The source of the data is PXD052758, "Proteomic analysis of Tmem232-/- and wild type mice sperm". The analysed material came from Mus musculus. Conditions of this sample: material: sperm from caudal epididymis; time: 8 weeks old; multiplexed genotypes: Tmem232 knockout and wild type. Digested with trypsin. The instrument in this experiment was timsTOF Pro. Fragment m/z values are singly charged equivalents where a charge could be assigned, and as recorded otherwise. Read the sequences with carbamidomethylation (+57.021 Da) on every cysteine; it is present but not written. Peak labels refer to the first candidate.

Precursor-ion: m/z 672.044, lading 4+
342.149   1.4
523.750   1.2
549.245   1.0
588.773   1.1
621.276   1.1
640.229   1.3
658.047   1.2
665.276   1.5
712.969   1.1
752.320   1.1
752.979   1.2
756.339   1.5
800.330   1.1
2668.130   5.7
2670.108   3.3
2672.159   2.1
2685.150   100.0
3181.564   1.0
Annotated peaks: 2685.150 [parent]; 342.149 [b7 3+]; 712.969 [b16 3+]; 752.320 [b11 2+]; 549.245 [y4]
Shortlist: {"LRCCYRDGVCYHQRPDENMR": "about even"}